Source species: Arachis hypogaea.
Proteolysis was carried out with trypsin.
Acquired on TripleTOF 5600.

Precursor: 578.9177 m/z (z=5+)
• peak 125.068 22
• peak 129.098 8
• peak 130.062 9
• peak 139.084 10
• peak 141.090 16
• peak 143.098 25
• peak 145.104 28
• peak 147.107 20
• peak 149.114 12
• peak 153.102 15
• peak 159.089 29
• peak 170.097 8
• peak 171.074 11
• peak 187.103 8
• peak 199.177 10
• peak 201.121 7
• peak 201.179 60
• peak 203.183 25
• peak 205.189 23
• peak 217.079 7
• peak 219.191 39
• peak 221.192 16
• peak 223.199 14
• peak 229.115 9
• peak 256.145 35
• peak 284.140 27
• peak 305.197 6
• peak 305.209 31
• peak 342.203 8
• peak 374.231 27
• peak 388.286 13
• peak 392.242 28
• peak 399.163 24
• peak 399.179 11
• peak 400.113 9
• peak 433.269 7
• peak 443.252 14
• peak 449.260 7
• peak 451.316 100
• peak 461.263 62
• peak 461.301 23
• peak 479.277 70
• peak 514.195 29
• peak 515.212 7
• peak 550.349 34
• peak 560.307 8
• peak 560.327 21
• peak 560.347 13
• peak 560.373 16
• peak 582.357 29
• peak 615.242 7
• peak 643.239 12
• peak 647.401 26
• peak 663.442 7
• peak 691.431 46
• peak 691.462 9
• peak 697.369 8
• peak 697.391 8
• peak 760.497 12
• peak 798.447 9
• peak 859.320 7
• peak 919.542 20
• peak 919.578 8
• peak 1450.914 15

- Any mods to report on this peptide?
  The answer is yes: an iTRAQ 8-plex tag on the N-terminus, an iTRAQ 8-plex tag on K8 and an iTRAQ 8-plex tag on K17.

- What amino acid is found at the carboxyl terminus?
  Lysine, K.

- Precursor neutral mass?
  2889.552 Da. Working: subtract the proton mass 1.00728 from the m/z, then multiply by 5.

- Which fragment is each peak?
  y1 (451.316), y2 (582.357), y3 (697.391), y4 (798.447), b1 (392.242), b2 (479.277), b4 (691.431), b6 (919.542), b8 (1450.914), b2-H2O (461.263), b3-H2O (560.327), a3 (550.349), int LLD (342.203), int PWDD (514.195), int PWDDE (643.239), int DVK[+304.2054] (647.401), immonium W (159.089)

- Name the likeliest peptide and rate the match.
  [+304.2054]-SSVLLDVK[+304.2054]PWDDETDMK[+304.2054] (99%)

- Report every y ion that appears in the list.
  y1, y2, y3 and y4.

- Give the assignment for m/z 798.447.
  The peak at m/z 798.447 is assigned to y4, which represents the last 4 residues (TDMK), charge 1+.

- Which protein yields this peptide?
  Translation elongation factor EF1B beta/delta subunit guanine nucleotide exchange domain-containing protein (Ahy_B03g068326, A0A445A9D0), residues 134 to 150.

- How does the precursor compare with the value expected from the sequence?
  The m/z should be 578.9185 in theory, so the error is -1.4 ppm.